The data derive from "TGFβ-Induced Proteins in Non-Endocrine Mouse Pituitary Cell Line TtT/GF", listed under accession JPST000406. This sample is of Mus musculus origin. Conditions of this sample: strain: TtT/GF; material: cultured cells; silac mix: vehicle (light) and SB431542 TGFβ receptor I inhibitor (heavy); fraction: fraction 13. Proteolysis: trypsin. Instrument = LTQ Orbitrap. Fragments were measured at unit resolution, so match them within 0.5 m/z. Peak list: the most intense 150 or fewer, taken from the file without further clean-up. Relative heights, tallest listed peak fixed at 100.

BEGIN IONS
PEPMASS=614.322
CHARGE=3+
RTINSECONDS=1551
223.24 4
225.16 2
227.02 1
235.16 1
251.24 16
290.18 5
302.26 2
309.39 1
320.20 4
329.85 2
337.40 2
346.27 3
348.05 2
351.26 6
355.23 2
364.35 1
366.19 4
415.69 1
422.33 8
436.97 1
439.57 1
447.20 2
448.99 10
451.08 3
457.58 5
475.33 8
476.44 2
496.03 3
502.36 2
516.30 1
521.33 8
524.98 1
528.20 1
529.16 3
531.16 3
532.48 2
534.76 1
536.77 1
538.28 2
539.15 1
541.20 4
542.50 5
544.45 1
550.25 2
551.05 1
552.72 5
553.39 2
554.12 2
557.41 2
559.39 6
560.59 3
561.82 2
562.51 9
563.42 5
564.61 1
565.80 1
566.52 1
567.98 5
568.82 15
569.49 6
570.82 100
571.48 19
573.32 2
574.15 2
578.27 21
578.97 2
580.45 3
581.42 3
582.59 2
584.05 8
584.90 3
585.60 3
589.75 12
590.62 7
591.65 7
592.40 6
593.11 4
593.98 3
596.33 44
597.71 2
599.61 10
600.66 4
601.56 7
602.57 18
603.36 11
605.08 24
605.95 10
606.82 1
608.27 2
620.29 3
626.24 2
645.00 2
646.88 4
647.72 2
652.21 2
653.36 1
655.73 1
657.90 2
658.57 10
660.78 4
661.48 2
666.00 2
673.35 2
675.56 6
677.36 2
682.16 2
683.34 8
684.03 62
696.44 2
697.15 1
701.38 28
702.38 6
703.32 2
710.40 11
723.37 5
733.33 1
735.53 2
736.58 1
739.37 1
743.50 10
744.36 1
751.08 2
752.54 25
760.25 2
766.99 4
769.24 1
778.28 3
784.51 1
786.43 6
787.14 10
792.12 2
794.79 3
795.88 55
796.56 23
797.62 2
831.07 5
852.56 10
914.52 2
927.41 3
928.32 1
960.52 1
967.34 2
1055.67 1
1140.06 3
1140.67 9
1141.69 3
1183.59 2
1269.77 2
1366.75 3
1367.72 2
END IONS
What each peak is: 570.82 -> y9++, 684.03 -> y11++, 795.88 -> y13++, 701.38 -> b6, 752.54 -> y12++, 251.24 -> b2, 568.82 -> y14+++, 710.40 -> b12++, 743.50 -> y12-H2O++, 787.14 -> y13-H2O++, 852.56 -> y14++, 658.57 -> y5, 1140.67 -> y9, 422.33 -> y3, 521.33 -> y4, 475.33 -> b4, 786.43 -> y6, 702.38 -> b6 iso1, 831.07 -> b14++, 766.99 -> b13++, 320.20 -> b3-H2O, 223.24 -> a2, 927.41 -> b8, 1366.75 -> y11, 1141.69 -> y9 iso1, 476.44 -> b4 iso1, 1367.72 -> y11 iso1, 928.32 -> b8 iso1
Ranked matches:
1. HLSHPEPEQQHVIQR(+6.02) (prob. 0.99)
Mods: a heavy SILAC label on R15 | Theoretical neutral mass: 1839.9436 Da | Explained intensity: 46% | Bond coverage: 12 of 14 | Protein match: Apoptotic chromatin condensation inducer in the nucleus (Acin1, Q9JIX8) | Species: Mus musculus | Precursor neutral mass: 1839.944 Da | Order taken from the database: P5-E6, P7-E8